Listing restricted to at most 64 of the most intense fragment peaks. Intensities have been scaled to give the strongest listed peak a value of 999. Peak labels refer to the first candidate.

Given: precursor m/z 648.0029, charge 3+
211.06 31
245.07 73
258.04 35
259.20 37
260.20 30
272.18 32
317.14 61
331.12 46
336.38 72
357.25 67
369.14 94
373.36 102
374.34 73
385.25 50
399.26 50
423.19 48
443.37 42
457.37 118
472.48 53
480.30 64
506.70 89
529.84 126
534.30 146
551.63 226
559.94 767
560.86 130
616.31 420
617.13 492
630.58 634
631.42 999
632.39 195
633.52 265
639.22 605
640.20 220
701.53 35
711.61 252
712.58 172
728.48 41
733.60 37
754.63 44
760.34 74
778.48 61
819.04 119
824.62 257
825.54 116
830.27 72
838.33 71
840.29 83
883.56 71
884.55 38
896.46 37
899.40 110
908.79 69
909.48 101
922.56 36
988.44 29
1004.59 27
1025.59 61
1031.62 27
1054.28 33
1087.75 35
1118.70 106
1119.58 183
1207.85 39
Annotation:
1118.70 → y9
559.94 → y9^2+
616.31 → y10^2+ +L
701.53 → y12^2+ +GI
357.25 → b3 +LDK
711.61 → b7
824.62 → b8 +L
754.63 → b14^2+
825.54 → b8 isotope
Sequence: LDKIAGILPLDNEDQC[Carbamidomethyl]K
Confidence: highly likely
Not ruled out: -
Modified residues: carbamidomethylation on C16
Theoretical neutral mass: 1940.9877 Da
Share of listed intensity explained: 23%
Bond coverage: 5 of 16
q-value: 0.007
Precursor neutral mass: 1940.987 Da

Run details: Sampled organism(s): Homo sapiens. Sample conditions: strain: MCF-7; material: cells; extract: immunoprecipitate, in-gel trypsin digest. Proteins were cut into peptides with trypsin. Fragment masses are of low resolution, good to about 0.5 m/z.